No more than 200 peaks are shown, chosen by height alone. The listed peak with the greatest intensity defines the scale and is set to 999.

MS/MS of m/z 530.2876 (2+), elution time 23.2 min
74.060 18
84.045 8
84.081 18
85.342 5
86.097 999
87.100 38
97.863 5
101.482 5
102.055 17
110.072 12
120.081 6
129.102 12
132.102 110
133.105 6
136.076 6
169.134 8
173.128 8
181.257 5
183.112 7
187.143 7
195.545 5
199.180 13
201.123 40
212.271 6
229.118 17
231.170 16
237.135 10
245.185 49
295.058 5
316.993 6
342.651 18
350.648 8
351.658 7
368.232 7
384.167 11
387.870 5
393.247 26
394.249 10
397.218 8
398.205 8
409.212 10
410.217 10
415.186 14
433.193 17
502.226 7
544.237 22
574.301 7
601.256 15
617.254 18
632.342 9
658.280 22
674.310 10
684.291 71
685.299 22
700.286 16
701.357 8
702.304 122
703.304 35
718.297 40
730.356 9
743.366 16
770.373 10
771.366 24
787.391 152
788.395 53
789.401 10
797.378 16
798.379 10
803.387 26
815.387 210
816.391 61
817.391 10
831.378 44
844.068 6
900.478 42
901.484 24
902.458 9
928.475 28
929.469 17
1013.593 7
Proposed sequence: REEEGTLII
Chance of being right: 99%
Close rivals: none found
PTMs: none | Chemical formula: C45H78N12O17 | Error: -0.1 ppm | Share of listed intensity explained: 77% | Backbone bonds with an ion: 5 of 8 | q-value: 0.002 | Order not shown by the fragments: R1-E4
Ions assigned:
y1	132.102
y2	245.185
b4	544.237
b5	601.256
b6	702.304
b6++	351.658
b7	815.387
b8	928.475
b6-H2O	684.291
b6-H2O++	342.651
b7-H2O	797.378
a6	674.310
a7	787.391
a8	900.478
T immonium	74.060
E-H2O immonium	84.045
L/I immonium	86.097
E immonium	102.055
L/I immonium 13C	87.100
y1 13C	133.105
b6-H2O 13C	685.299
b6 13C	703.304
a7 13C	788.395
a7 13C2	789.401
b7-H2O 13C	798.379
b7 13C	816.391
b7 13C2	817.391
a8 13C	901.484

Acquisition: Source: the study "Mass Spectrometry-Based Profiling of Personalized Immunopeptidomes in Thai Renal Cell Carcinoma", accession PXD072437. In terms of species, the sample is from Homo sapiens. Immunopeptidomes of renal cell carcinoma tumours from 13 patients were profiled to find tumour-specific HLA class I ligands and neoantigens. Patient exome sequencing gave personalised protein databases. Peptides were identified by database search and de novo sequencing, and each tumour's peptides were fractionated and run as a fraction series. Recorded for this sample: material: kidney tumour tissue; clinical group: renal cell carcinoma; extract: HLA class I immunopeptides (W6/32 immunoprecipitation); fraction: 3. Digestion protocol: none (no protease). Run on Q Exactive HF.